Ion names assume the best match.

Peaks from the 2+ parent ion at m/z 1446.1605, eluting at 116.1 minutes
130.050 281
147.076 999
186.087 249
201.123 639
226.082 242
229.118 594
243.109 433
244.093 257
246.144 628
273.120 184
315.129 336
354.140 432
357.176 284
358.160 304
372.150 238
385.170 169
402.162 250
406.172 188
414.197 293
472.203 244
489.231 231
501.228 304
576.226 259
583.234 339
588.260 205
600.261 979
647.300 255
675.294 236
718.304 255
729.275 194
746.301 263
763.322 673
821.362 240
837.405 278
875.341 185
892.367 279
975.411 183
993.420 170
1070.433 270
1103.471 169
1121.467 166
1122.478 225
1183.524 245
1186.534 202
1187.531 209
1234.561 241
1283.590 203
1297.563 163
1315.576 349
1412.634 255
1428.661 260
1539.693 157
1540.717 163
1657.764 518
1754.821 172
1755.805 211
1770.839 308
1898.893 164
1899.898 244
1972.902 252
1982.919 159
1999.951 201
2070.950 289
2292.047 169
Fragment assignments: 147.076 y1 +Q, 246.144 y2 +V, 647.300 y6, 821.362 y8 +SS, 1186.534 y11 +HEV, 1315.576 y12 +E, 1428.661 y13 +I, 1657.764 y15 +TQ, 1770.839 y16 +I, 1898.893 y17 +Q, 1999.951 y18 +T, 2292.047 y20 +YE, 229.118 b2 +DI, 358.160 b3 +E, 472.203 b4 +N, 600.261 b5 +Q, 763.322 b6 +Y, 892.367 b7 +E, 993.420 b8 +T, 1121.467 b9 +Q, 1234.561 b10 +I, 2070.950 b17, 130.050 y1-NH3, 357.176 y3-H2O, 1297.563 y12-H2O, 1539.693 y14-NH3, 1982.919 y18-NH3, 583.234 b5-NH3, 746.301 b6-NH3, 875.341 b7-NH3, 975.411 b8-H2O, 1103.471 b9-H2O, 201.123 a2, 186.087 int GQ, 226.082 int EN-H2O, 243.109 int NQ, 244.093 int EN, 273.120 int SGQ, 315.129 int GQE, 354.140 int ENQ-H2O, 372.150 int ENQ, 402.162 int SGQE, 406.172 int NQY, 414.197 int GQEV, 1122.478 b9 M+1, 1187.531 y11 M+1, 1899.898 y17 M+1
Sequences that fit:
- DIENQYETQITQIEHEVSSSGQEVQ (prob. 99%)
Theoretical neutral mass: 2890.3105 Da
Error: -1.4 ppm
Matched intensity: 79%
Neutral mass: 2890.306 Da
Cleavage: one end was not made by the enzyme

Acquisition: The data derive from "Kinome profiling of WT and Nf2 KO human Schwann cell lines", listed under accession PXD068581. The sample originates from Homo sapiens. Proteins were proteolysed with trypsin. The measurements used Q Exactive HF as the mass spectrometer and HCD for fragmentation.